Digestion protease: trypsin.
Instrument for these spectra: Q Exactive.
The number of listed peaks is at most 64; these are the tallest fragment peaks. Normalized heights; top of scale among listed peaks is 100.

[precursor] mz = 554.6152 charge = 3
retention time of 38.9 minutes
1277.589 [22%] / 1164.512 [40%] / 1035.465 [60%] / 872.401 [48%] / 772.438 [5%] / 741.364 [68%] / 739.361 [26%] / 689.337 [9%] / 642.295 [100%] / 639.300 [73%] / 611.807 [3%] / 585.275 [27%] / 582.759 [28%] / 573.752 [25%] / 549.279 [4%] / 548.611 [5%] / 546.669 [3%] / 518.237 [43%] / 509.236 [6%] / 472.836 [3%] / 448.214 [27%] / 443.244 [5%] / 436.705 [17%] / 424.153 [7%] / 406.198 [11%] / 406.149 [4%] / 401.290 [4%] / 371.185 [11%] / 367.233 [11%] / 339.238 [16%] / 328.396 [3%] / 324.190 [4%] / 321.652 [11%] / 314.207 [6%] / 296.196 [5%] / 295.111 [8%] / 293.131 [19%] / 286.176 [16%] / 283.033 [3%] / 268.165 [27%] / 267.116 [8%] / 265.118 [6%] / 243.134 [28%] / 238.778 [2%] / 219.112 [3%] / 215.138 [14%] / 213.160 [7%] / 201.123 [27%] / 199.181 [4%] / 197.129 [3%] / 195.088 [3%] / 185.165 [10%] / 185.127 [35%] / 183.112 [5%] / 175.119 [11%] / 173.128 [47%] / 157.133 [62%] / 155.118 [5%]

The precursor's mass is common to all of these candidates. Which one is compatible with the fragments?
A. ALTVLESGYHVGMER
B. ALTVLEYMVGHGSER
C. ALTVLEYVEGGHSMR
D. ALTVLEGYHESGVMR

B fits best. How many b and y ions does each candidate match? 10 for A, 18 for B, 12 for C and 11 for D.

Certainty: confident, 99%
Assignments:
a2 157.133
int TV-CO 173.128
y1 175.119
int TV-H2O 183.112
b2 185.127
int VL-CO 185.165
int GH 195.088
int LT-H2O 197.129
int TV 201.123
int VL 213.160
int LT 215.138
int LE 243.134
int YM-CO 267.116
b3-H2O 268.165
b3 286.176
int YM 295.111
int LTV-H2O 296.196
int LTV 314.207
y6++ 321.652
b4-H2O 367.233
y7++ 371.185
int LEY 406.198
int EYM 424.153
y8++ 436.705
y4 448.214
y9-H2O++ 509.236
y9++ 518.237
parent-H2O+++ 548.611
y10-H2O++ 573.752
y10++ 582.759
y5 585.275
y11++ 639.300
y6 642.295
y13++ 739.361
y7 741.364
y8 872.401
y9 1035.465
y10 1164.512
y11 1277.589